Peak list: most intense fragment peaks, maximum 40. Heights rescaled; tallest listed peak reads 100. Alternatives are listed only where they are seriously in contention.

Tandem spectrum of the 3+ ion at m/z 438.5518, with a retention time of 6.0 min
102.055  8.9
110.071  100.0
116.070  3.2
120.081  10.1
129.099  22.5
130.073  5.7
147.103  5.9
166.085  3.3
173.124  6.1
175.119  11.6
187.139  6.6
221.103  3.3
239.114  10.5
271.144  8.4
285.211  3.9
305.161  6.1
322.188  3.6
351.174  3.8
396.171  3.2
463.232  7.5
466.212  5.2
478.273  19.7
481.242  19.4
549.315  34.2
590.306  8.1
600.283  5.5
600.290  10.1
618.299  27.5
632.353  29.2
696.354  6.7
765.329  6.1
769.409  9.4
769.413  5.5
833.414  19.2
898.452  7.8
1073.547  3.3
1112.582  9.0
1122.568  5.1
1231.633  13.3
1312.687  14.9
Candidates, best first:
1) HTLEHM(+15.99)AGVFR 0.99
Bond coverage: 7 of 10 | Neutral mass: 1312.634 Da | Order not shown by the fragments: H1-T2, L3-E4, G8-V9
Ion assignments: 175.119 y1; 322.188 y2; 478.273 y4; 549.315 y5; 696.354 y6; 833.414 y7; 239.114 b2; 481.242 b4; 618.299 b5; 765.329 b6; 305.161 y2-NH3; 632.353 y6-CH4SO; 769.409 y7-CH4SO; 898.452 y8-CH4SO; 1112.582 y10-CH4SO; 221.103 b2-H2O; 463.232 b4-H2O; 600.290 b5-H2O; 590.306 a5; 102.055 imm(E); 110.071 imm(H); 120.081 imm(F)

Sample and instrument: Digest: trypsin.